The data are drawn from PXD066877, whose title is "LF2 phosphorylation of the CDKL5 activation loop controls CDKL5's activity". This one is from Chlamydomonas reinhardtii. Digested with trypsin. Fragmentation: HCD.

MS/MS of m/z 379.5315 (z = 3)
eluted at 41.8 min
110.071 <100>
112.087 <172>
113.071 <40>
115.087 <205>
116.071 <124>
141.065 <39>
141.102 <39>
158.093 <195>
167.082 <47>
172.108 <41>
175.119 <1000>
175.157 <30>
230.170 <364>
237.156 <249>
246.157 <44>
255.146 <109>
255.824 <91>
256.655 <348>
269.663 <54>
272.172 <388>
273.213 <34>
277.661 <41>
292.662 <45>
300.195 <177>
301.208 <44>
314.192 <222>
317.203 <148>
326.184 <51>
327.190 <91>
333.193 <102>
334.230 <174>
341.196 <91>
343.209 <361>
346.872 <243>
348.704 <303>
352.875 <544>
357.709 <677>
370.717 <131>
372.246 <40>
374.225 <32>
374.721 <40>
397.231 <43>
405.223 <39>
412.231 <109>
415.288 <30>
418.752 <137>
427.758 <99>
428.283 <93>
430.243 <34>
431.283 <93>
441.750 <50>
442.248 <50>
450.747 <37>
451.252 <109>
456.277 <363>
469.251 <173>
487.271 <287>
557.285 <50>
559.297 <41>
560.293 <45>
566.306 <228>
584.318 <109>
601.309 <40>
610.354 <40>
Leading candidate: (+229.16)-SRPGS(+79.97)PAR 0.99
Chemical formula: C41[13C]4H79N15[15N]O16P
Calculated mass: 1135.5702 Da
Error: +2.2 ppm
Share of listed intensity explained: 45%
Source protein: EF-hand domain-containing protein (CHLRE_03g175550v5, A0A2K3DXC7)
Taxon: Chlamydomonas reinhardtii
Precursor neutral mass: 1135.573 Da
Stretches of unproven order: P3-G4
Matched peaks:
- 112.087: immonium R-NH3
- 158.093: y1-NH3
- 172.108: y3++
- 175.119: y1
- 230.170: cleaved tag
- 237.156: b2++
- 246.157: y2
- 314.192: b4++
- 317.203: b1
- 326.184: y3-NH3
- 343.209: y3
- 346.872: prec-H3PO4+++
- 348.704: b5-H3PO4++
- 397.231: b6-H3PO4++
- 412.231: y4-H3PO4
- 456.277: b2-NH3
- 469.251: y5-H3PO4
- 566.306: y6-H3PO4
- 610.354: b4-NH3